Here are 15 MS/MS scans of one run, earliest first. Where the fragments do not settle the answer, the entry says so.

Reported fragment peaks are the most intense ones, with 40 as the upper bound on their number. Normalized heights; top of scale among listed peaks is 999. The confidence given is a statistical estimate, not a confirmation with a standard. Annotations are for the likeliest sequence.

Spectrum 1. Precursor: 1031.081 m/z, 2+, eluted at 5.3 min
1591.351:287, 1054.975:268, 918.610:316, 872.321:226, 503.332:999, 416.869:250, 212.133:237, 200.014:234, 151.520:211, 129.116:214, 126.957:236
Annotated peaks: [(503.332, "y4")]
Leading candidate: NLEEGLKVTAFLNEISRK
Match probability: 0.45
Competing matches: other (0.55)

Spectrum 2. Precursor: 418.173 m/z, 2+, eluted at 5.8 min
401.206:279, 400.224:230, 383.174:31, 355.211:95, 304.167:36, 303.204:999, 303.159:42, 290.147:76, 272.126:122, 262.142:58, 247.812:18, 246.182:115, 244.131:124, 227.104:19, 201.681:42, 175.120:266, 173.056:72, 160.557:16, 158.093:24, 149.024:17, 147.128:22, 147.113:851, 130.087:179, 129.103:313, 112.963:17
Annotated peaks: none made
Leading candidate: no reliable match

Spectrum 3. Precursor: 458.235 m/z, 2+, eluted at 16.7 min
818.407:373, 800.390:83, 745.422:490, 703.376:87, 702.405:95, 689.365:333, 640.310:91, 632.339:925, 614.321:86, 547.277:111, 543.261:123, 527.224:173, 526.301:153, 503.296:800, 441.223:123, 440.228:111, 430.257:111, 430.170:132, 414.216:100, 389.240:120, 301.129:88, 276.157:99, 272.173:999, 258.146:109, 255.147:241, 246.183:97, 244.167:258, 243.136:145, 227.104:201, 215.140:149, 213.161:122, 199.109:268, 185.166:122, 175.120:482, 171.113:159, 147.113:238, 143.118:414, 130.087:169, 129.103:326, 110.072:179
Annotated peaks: none made
Leading candidate: not identified

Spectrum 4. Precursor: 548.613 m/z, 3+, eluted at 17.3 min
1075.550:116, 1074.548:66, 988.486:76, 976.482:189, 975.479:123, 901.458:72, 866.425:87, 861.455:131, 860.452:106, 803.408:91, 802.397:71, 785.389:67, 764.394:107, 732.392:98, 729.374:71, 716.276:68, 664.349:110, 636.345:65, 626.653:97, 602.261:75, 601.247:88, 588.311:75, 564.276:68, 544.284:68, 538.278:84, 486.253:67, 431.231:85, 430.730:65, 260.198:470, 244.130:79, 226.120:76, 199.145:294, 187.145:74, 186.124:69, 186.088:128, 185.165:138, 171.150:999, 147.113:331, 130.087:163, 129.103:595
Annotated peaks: none made
Leading candidate: no peptide assigned

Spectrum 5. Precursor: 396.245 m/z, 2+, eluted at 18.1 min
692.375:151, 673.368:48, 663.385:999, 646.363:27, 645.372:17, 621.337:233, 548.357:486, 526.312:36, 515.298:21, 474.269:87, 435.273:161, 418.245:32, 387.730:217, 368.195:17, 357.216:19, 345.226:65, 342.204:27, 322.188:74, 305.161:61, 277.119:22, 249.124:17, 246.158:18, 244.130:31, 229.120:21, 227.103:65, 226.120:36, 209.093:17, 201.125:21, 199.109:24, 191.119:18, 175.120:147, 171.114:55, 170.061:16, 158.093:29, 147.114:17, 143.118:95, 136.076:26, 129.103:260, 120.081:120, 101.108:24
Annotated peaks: none made
Leading candidate: no confident match

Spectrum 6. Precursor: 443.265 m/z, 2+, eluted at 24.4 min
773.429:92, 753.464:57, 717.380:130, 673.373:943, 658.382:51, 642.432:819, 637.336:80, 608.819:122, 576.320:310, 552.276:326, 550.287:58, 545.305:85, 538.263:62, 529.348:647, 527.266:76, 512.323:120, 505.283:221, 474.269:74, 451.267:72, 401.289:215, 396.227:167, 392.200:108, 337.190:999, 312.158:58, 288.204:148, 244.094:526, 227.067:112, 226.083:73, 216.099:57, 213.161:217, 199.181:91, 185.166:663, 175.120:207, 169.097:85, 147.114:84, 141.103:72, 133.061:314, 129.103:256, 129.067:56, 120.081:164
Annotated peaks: [(642.432, "y5"), (529.348, "y4"), (244.094, "b2"), (401.289, "y3"), (175.120, "y1"), (288.204, "y2"), (512.323, "y4-NH3"), (227.067, "b2-NH3"), (226.083, "b2-H2O"), (753.464, "y6-NH3"), (216.099, "a2")]
Leading candidate: DQIQLLR
Match probability: 0.95

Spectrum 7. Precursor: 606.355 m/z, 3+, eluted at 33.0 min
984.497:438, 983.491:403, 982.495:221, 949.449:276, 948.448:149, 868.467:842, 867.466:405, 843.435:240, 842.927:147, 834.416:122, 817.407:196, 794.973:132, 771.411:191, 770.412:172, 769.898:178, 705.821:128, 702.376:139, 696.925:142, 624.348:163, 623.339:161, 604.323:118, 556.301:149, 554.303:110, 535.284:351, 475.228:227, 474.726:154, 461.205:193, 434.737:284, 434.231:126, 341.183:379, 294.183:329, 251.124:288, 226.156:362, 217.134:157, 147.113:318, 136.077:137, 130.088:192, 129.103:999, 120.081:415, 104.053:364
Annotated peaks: none made
Leading candidate: no confident match

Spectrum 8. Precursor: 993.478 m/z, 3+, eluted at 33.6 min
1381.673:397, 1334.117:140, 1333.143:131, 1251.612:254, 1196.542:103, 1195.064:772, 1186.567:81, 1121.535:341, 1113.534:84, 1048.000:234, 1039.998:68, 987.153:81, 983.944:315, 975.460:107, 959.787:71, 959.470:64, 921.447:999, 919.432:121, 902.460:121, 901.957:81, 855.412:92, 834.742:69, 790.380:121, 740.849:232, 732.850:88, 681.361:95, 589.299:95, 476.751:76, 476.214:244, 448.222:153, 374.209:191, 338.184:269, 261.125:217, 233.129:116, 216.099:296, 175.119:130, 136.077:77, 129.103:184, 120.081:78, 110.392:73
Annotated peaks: none made
Leading candidate: no peptide assigned

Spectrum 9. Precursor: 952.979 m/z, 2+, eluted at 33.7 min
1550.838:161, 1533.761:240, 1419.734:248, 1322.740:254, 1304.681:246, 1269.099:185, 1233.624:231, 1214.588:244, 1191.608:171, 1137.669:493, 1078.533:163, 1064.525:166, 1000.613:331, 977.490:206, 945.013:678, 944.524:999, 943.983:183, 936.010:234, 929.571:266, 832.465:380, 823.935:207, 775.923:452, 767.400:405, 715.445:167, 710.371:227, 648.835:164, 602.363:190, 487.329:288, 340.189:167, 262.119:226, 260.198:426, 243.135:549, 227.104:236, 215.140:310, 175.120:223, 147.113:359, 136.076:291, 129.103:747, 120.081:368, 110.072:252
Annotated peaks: none made
Leading candidate: none found
Some peaks fit a peptide that may have been co-isolated: ELINNGQHATLLDNILK, charge 2, m/z 953.53; its peaks: y1 147.113, b2 243.135, y2 260.198, y8 929.571, b10 1078.533, y10 1137.669, b11 1191.608, y12 1322.740, b14 1533.761, y14 1550.838

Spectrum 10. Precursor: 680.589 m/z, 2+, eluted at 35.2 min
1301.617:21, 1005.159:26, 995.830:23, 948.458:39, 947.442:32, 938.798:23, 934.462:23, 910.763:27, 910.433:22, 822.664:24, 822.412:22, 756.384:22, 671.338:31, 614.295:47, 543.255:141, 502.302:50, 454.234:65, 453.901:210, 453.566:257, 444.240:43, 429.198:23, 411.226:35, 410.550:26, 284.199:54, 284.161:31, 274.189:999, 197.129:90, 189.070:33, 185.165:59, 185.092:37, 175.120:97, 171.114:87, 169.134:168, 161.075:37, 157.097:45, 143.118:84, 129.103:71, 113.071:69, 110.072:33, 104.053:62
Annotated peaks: none made
Leading candidate: unassigned

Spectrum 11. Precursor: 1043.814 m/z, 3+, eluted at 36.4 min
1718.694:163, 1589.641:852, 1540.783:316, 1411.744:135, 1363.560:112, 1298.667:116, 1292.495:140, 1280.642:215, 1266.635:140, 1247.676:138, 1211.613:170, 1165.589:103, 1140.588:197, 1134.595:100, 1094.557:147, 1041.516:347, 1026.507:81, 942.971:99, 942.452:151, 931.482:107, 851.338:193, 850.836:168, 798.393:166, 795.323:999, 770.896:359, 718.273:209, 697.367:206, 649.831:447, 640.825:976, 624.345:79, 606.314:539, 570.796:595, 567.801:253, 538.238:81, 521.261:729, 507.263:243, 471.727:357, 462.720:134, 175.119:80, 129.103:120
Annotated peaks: none made
Leading candidate: no peptide assigned
Some peaks fit a peptide that may have been co-isolated: LDGRDIHIVDLPGTYSLTAYTQEEVVAR, charge 3, m/z 1044.54; its peaks: y1 175.119, y8 931.482, b10 1134.595, y10 1165.589, b11 1247.676, y11 1266.635

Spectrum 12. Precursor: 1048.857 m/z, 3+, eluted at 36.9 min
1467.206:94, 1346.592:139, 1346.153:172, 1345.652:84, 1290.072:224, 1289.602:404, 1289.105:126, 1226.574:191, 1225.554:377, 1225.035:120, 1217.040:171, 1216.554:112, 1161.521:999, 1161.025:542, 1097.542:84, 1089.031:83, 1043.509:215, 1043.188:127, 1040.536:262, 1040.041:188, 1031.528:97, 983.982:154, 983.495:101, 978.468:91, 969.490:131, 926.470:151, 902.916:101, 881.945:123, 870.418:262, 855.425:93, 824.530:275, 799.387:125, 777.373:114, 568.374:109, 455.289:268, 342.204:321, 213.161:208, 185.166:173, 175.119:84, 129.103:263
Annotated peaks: none made
Leading candidate: no confident match

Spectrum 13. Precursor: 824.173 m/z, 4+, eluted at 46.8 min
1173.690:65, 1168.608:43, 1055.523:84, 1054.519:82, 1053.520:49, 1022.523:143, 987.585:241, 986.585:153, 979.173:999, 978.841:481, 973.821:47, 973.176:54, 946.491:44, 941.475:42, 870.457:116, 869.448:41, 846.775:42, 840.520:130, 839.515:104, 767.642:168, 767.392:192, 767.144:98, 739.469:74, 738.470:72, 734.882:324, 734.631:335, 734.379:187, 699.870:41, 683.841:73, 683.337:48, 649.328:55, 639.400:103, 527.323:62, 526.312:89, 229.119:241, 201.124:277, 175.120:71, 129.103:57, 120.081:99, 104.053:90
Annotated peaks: [(979.173, "y25(3+)+i"), (978.841, "y25(3+)"), (734.631, "y25(4+)+i"), (734.882, "y25(4+)+2i"), (201.124, "a2"), (229.119, "b2"), (767.392, "y26(4+)+i"), (734.379, "y25(4+)"), (767.642, "y26(4+)+2i"), (1022.523, "y26(3+)"), (120.081, "immonium F"), (767.144, "y26(4+)"), (104.053, "immonium M"), (175.120, "y1"), (946.491, "y24(3+)"), (699.870, "y12(2+)")]
Leading candidate: DIMPTQAFRHELDDLLHNFAGRETPLTR
Match probability: 0.60
Competing matches: other (0.40)
Probably co-isolated: SMTGHLLGAAGGLESVFTVLTLHR, charge 3, m/z 823.12; its peaks: y4 526.312, y5 639.400, y6 738.470, y7 839.515, y8 986.585, b12 1053.520

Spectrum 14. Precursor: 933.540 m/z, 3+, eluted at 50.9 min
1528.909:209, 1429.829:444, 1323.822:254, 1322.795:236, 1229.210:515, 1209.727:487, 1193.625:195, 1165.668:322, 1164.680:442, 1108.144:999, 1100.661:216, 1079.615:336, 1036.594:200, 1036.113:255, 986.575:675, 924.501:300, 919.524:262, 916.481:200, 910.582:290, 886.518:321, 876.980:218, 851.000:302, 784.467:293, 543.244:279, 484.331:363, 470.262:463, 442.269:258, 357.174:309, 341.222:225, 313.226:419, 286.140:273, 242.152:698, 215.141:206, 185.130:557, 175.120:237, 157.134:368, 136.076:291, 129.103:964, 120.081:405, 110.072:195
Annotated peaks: none made
Leading candidate: unidentified

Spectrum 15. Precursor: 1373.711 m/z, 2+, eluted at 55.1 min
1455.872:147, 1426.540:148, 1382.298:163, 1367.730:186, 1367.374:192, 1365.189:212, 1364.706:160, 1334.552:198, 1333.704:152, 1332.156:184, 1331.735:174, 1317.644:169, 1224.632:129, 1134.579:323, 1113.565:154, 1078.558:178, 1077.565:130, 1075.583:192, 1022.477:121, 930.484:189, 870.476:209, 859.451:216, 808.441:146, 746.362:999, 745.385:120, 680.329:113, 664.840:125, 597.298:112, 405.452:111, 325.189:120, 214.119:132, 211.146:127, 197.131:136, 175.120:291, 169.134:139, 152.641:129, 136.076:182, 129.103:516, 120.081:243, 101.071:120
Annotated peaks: none made
Leading candidate: not identified

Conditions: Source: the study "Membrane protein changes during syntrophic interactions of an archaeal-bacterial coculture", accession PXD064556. The study covers Nitratidesulfovibrio vulgaris str. Hildenborough and Methanococcus maripaludis S2. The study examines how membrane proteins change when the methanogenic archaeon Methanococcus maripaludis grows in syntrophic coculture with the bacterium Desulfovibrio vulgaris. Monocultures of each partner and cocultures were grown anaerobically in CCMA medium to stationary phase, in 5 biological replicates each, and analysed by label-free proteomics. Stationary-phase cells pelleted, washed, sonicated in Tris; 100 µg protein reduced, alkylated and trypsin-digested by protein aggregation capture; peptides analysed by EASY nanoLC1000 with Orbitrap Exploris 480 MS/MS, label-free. Protein digestion was performed with trypsin. How were the spectra acquired? On Orbitrap Exploris 480, using HCD.